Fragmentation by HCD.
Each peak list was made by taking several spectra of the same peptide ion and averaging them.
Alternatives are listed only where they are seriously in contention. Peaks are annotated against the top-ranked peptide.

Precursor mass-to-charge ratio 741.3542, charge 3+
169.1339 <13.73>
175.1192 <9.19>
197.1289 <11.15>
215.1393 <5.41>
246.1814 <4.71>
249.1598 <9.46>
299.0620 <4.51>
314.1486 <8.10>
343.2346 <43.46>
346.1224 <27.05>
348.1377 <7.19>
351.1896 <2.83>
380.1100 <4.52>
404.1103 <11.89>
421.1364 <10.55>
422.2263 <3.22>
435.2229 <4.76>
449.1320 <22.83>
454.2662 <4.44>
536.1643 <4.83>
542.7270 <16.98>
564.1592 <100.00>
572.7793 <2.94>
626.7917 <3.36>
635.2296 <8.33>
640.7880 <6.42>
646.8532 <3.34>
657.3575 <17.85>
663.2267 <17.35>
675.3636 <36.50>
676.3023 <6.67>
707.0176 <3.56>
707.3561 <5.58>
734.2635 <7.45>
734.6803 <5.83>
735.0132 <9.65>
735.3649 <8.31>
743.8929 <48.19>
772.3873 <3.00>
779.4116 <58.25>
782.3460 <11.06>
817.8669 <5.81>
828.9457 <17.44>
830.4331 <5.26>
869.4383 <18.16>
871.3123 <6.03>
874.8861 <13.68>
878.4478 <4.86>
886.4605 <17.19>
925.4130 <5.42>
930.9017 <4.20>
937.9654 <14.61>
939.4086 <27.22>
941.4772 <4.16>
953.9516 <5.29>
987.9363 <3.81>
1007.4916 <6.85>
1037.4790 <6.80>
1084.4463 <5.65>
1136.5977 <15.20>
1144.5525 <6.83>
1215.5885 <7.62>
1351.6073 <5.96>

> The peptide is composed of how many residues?
It contains 21 residues.

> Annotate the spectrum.
246.1814 → y2 +VK
343.2346 → y3 +P
657.3575 → y6 +ANE
772.3873 → y7 +D
869.4383 → y8 +P
435.2229 → y8++
1136.5977 → y11 +PVA
646.8532 → y12++ +R
675.3636 → y13++ +G
743.8929 → y14++ +H
779.4116 → y15++ +A
828.9457 → y16++ +V
886.4605 → y17++ +D
937.9654 → y18++ +C
707.0176 → y20+++ +PF
348.1377 → b3 +CPF
454.2662 → y4-H2O
169.1339 → internal-PV-CO
197.1289 → internal-PV
351.1896 → internal-HGR
422.2263 → internal-AHGR
707.3561 → y20+++ iso1

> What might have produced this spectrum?
CPFCDVAHGRPVAPDANEPVK (prob. 0.99)